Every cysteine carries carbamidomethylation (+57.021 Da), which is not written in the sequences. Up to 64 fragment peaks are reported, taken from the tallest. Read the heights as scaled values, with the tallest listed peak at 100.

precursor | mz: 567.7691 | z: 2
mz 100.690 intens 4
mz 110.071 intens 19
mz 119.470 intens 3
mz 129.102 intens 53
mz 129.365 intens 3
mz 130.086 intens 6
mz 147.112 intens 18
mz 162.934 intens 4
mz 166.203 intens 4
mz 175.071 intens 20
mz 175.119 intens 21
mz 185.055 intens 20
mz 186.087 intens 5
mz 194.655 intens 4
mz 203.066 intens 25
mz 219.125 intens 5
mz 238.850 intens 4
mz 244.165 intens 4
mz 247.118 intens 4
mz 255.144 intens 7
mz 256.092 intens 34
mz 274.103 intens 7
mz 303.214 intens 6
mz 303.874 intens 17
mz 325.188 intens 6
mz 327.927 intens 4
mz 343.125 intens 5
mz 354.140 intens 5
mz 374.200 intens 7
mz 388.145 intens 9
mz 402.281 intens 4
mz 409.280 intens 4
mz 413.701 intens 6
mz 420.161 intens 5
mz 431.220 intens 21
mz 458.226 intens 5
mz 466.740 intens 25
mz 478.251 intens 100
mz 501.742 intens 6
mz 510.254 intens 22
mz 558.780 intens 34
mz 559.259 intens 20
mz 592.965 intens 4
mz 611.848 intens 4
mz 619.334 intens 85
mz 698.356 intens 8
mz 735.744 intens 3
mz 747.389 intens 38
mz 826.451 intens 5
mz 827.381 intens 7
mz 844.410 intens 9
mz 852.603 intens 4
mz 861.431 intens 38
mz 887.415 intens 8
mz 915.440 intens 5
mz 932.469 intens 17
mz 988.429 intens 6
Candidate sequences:
1) DSANQGCVRK (99%)
Mods: only the fixed ones; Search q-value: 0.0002; Organism: Homo sapiens; Measured neutral mass: 1133.524 Da; Order taken from the database: G6-C7
Peak assignments: 129.102 -> y(1)-H2O+, 130.086 -> y(1)-NH3+, 147.112 -> y(1)+, 175.071 -> a(2)+, 185.055 -> b(2)-H2O+, 186.087 -> int. AN, 203.066 -> b(2)+, 256.092 -> b(3)-H2O+, 274.103 -> b(3)+, 303.214 -> y(2)+, 374.200 -> y(6)++, 388.145 -> b(4)+, 402.281 -> y(3)+, 431.220 -> y(7)++, 458.226 -> y(8)-NH3++, 466.740 -> y(8)++, 501.742 -> y(9)-NH3++, 510.254 -> y(9)++, 559.259 -> parent-NH3++, 619.334 -> y(5)+, 747.389 -> y(6)+, 844.410 -> y(7)-NH3+, 861.431 -> y(7)+, 915.440 -> y(8)-NH3+, 932.469 -> y(8)+, 988.429 -> b(9)+

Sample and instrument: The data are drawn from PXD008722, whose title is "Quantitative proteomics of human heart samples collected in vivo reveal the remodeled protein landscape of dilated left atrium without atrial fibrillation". Source organism: Homo sapiens. Sample details: material: right atrium biopsy; clinical group: mitral valve regurgitation; fraction: 2. The digestion used trypsin. Recorded with HCD fragmentation (instrument: Q Exactive).